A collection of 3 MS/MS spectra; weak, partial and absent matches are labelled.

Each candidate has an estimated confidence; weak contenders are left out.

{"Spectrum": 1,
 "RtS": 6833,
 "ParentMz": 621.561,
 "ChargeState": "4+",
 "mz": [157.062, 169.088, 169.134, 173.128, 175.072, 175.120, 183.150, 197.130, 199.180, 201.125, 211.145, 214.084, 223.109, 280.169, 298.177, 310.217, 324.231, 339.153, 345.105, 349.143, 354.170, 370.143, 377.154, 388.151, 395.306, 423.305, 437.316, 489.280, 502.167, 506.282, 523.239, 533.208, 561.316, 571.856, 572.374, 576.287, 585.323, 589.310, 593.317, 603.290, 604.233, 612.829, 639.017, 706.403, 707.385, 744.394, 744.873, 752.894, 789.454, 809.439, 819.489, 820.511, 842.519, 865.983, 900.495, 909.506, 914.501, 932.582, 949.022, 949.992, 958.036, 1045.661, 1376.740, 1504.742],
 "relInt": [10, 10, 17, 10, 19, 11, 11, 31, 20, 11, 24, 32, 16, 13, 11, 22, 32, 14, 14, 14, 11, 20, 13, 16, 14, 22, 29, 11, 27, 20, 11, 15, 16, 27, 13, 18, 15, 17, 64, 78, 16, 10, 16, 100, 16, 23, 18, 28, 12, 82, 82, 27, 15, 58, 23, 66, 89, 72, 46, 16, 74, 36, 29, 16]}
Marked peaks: no ion series assigned
Candidate: unknown

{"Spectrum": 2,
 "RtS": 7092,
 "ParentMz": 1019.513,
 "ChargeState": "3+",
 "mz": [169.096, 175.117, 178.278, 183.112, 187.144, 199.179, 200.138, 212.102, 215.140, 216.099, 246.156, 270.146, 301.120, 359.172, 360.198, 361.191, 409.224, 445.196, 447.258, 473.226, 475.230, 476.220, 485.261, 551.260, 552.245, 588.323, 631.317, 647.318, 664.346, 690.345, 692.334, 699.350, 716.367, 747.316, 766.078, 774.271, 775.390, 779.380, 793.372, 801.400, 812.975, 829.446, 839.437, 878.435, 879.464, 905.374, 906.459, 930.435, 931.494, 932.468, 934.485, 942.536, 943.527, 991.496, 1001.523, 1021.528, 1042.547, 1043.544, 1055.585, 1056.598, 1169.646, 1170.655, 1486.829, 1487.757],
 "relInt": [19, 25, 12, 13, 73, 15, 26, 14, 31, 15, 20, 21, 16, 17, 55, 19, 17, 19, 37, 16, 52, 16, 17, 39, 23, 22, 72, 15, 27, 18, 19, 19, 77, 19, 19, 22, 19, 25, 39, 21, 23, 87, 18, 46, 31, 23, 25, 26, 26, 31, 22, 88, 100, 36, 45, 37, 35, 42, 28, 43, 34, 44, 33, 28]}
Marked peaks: no ion series assigned
Candidate: unidentified

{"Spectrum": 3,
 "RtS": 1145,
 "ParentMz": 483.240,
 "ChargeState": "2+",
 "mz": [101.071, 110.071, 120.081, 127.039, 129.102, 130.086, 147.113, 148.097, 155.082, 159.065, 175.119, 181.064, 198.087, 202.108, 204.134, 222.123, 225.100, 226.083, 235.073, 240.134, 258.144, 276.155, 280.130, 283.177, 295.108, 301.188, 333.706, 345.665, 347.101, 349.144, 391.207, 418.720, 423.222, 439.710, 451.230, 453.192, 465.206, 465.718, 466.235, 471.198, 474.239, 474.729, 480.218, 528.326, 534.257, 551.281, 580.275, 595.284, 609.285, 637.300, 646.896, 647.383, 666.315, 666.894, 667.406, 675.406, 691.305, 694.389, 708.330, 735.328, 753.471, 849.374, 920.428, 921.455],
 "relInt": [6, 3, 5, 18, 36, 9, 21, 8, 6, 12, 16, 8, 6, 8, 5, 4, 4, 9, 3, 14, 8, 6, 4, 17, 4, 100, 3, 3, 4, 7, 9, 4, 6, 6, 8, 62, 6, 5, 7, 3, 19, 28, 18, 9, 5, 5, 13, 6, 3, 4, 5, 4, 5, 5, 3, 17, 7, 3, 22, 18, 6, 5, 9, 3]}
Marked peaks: y(1) +R 175.12 | y(3) +FE 451.23 | y(4) +E 580.28 | y(5) +Q 708.33 | y(6)++ +K 418.72 | b(2) +EK 258.14 | y(5)-NH3 691.31 | y(5)-H2O++ 345.67 | b(2)-H2O 240.13 | p-H2O++ 474.24 | p-NH3++ 474.73 | Imm-Q 101.07 | Imm-F 120.08
Candidate: EKQEFER [high]
Formula: C41H64N12O15
Taxon: Homo sapiens
Order not shown by the fragments: F5-E6

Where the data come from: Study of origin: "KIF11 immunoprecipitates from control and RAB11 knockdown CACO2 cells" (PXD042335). The analysed material came from Homo sapiens. Anti-KIF11 immunoprecipitation with protein G agarose; SDS-PAGE, Sypro Ruby/Coomassie staining, gel slices pooled into high and low molecular weight samples; in-gel trypsin digestion, C18 desalting; LC-MS/MS on Q Exactive HF. Conditions of this sample: strain: Caco2; material: cell lysate immunoprecipitate. Proteins were proteolysed with trypsin. How were the spectra acquired? On Q Exactive HF, using HCD.